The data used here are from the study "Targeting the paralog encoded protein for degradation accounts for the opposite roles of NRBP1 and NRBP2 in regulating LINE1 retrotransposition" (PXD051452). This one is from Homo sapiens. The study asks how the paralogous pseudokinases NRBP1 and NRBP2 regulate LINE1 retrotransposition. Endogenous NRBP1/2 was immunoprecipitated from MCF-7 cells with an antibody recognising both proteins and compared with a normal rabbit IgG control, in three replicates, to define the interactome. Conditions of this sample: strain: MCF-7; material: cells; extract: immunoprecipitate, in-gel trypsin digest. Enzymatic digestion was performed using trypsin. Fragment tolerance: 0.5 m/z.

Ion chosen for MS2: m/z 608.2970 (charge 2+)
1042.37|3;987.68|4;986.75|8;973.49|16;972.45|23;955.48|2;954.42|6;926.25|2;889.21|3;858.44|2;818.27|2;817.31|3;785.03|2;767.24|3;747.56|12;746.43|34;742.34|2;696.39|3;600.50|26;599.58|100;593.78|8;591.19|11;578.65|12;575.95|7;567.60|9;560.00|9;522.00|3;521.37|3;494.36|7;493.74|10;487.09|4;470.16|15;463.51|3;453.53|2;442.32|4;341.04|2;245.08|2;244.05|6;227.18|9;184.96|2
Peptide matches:
#1 SRPEPSYHSR	secure, 99%
Modified residues: none
Formula: C51H78N18O17
Precursor mass error: +0.2 ppm
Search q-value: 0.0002
Protein match: Protein Smaug homolog 2 (SAMD4B, Q5PRF9)
Protein positions: 160-169
Taxon: Homo sapiens
Precursor neutral mass: 1214.579 Da
Annotated peaks:
m/z 227.18: b2-NH3
m/z 442.32: a4
m/z 470.16: b4
m/z 521.37: b9 2+
m/z 599.58: prec-H2O 2+
m/z 746.43: y6
m/z 747.56: y6 13C
m/z 817.31: b7
m/z 818.27: b7 13C
m/z 972.45: y8
m/z 973.49: y8 13C